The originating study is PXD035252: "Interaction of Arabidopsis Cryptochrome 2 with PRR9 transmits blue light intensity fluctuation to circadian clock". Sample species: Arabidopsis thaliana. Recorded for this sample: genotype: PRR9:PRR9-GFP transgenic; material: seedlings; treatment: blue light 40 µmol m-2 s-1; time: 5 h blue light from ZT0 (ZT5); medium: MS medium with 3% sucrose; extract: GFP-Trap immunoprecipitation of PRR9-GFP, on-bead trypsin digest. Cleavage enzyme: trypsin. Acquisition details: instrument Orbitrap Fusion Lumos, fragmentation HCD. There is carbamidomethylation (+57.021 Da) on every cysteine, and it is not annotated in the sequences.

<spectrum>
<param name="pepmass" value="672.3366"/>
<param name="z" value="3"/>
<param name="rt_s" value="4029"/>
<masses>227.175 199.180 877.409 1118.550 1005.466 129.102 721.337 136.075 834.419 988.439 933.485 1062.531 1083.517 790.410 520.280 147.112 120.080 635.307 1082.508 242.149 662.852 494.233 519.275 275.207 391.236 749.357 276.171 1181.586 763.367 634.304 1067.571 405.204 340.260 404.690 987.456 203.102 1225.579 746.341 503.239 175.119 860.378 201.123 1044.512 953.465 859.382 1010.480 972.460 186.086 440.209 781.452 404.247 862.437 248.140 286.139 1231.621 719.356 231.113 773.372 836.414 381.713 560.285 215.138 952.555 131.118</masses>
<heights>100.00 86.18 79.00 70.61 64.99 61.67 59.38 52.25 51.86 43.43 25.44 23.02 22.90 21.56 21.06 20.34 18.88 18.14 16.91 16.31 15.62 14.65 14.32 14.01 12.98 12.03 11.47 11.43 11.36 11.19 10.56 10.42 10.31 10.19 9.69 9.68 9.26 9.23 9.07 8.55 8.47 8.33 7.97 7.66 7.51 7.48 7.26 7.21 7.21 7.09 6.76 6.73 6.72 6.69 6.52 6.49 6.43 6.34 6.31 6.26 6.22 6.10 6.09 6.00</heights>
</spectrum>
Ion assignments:
- y1 +K, 147.11
- y2 +K, 275.21
- y3 +E, 404.25
- y4 +D, 519.28
- y5 +D, 634.30
- y6 +S, 721.34
- y7 +L, 834.42
- y8 +V, 933.49
- y9 +E, 1062.53
- y10 +Y, 1225.58
- y13++ +SNA, 749.36
- b2 +FK, 276.17
- b7, 790.41
- b8 +Y, 953.47
- b9 +E, 1082.51
- b10 +V, 1181.59
- y1-H2O, 129.10
- y9-H2O, 1044.51
- b7-NH3, 773.37
- Imm-F, 120.08
- Imm-Y, 136.08
Best hit: FKEISNAYEVLSDDEKK
Certainty: 0.99
Alternatives: none
Modifications: none
Chemical formula: C89H139N21O32
Monoisotopic mass: 2013.9895 Da
Explained intensity: 37%
Neutral mass: 2013.988 Da